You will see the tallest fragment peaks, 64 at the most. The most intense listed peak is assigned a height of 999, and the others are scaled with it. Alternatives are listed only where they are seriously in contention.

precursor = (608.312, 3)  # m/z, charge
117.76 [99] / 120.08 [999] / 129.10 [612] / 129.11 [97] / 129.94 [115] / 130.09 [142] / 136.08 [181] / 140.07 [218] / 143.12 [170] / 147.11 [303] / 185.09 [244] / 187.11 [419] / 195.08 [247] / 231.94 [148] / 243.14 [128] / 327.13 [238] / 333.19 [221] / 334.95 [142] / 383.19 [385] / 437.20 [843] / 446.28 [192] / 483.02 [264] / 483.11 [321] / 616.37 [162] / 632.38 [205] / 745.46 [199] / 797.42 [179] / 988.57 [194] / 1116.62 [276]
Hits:
1. ETGGFSQEELLK(cm)IWK | toss-up
Observed mass: 1821.914 Da
Fragment matches: 120.08 is Imm-F, 129.10 is y1-H2O+, 130.09 is y1-NH3+, 147.11 is y1+, 327.13 is b4-H2O+, 333.19 is y2+, 446.28 is y3+, 632.38 is y4+, 745.46 is y5+, 1116.62 is y8+

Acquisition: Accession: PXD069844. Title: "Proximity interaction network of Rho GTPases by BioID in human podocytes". The material is from Homo sapiens. Proteins were digested with trypsin. Mass spectrometer used: Orbitrap Fusion.